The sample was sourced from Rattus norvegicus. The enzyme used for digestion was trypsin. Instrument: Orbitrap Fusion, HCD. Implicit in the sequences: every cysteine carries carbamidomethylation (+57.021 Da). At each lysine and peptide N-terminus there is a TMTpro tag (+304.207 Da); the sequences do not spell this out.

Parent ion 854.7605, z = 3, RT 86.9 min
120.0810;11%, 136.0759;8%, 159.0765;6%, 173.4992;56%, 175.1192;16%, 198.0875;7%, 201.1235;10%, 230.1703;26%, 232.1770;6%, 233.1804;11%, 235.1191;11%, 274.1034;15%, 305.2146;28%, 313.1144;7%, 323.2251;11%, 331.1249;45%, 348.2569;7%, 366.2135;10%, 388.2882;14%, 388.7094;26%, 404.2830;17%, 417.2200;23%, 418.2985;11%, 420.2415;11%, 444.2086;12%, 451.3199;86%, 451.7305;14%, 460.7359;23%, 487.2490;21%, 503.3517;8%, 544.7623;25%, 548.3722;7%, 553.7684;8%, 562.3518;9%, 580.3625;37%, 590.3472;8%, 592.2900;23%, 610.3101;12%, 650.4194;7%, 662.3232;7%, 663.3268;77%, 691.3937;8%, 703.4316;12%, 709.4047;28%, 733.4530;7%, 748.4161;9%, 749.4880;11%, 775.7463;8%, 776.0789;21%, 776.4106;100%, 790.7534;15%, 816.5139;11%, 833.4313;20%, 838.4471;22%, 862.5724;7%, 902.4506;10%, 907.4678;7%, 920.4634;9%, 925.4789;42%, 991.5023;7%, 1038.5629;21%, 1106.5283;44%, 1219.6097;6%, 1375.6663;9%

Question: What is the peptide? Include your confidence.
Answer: DGDAIGSADLSSMLSEEEK, 99%

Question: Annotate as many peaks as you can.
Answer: b5 (776.4106), y1 (451.3199), b4 (663.3268), int(GSAD) (331.1249), b9 (1106.5283), y5 (925.4789), y2 (580.3625), y3 (709.4047), whole tag (305.2146), b3 (592.2900), y4 (838.4471), y6 (1038.5629), b6 (833.4313), int(SAD) (274.1034), b1 (420.2415), int(LS) (201.1235), b7-H2O (902.4506), b7 (920.4634), b12-H2O (1375.6663), y2-H2O (562.3518), a5 (748.4161), y3-H2O (691.3937), b8 (991.5023), y5-H2O (907.4678), int(SA) (159.0765), b10 (1219.6097)

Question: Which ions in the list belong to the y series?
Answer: y1, y2, y3, y4, y5 and y6.

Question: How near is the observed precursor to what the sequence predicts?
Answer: m/z (calc) = 854.7627; error = -2.6 ppm.

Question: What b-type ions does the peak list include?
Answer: b1, b3, b4, b5, b6, b7, b8, b9 and b10.